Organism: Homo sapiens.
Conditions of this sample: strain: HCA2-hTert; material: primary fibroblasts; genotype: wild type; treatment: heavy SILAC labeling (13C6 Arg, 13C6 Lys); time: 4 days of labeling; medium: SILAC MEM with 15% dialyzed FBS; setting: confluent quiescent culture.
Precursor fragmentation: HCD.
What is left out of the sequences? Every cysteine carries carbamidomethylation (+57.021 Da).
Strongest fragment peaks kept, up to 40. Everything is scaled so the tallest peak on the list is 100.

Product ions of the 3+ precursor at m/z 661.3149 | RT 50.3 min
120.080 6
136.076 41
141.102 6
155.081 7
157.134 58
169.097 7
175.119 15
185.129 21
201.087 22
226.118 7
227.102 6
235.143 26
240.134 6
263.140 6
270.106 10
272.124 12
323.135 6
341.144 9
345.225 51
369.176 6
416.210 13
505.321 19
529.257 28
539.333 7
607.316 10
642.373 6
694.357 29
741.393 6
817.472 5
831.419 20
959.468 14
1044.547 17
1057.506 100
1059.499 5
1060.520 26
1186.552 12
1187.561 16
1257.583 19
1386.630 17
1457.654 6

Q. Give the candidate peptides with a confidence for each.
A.
#1 ALDGPAAEAEPEHSFDGLR [0.99]

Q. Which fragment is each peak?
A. 120.080 (imm. F) | 141.102 (internal PA-CO) | 155.081 (internal GP) | 157.134 (a2) | 169.097 (internal PA) | 175.119 (y1) | 185.129 (b2) | 201.087 (internal AE) | 226.118 (internal GPA) | 227.102 (internal EP) | 240.134 (internal PAA) | 272.124 (internal AAE) | 341.144 (internal DGPA) | 345.225 (y3) | 369.176 (internal PAAE) | 416.210 (y7 2+) | 529.257 (y9 2+) | 607.316 (y5) | 694.357 (y6) | 831.419 (y7) | 1057.506 (y9) | 1186.552 (y10) | 1187.561 (y10 iso1) | 1257.583 (y11) | 1386.630 (y12) | 1457.654 (y13)

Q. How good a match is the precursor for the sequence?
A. The deviation from the calculated m/z of 661.3132 is +2.6 ppm.